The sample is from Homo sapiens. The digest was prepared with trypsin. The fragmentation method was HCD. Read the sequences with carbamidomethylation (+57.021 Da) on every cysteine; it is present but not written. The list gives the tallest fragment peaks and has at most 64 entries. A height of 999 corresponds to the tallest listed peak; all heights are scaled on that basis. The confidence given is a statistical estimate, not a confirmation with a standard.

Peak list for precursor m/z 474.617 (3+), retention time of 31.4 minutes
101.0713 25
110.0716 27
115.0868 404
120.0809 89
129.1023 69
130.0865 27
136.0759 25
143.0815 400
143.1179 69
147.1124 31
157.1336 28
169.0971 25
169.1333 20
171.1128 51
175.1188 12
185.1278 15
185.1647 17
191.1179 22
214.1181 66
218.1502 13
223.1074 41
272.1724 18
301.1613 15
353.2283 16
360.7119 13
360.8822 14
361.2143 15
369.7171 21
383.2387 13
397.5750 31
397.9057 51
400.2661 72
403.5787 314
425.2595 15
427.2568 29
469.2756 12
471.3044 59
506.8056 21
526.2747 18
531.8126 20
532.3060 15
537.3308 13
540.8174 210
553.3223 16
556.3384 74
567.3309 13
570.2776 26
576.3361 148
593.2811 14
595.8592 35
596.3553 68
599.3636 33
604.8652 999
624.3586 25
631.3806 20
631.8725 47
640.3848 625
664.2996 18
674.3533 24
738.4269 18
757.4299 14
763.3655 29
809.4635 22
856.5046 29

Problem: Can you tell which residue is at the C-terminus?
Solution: K, that is, lysine.

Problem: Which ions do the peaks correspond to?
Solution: 147.1124 y1, 400.2661 y3, 471.3044 y4, 599.3636 y5, 757.4299 y7, 856.5046 y8, 506.8056 y9++, 556.3384 y10++, 604.8652 y11++, 403.5787 y11+++, 640.3848 y12++, 427.2568 y12+++, 143.0815 b1, 214.1181 b2, 129.1023 y1-H2O, 130.0865 y1-NH3, 383.2387 y3-NH3, 595.8592 y11-H2O++, 596.3553 y11-NH3++, 631.3806 y12-H2O++, 631.8725 y12-NH3++, 115.0868 a1, 169.0971 int(AP), 353.2283 int(PVR), 101.0713 imm(Q)

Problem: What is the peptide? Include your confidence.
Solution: [Carbamyl]-VAPVRVGTQAPRK
Certainty: 99%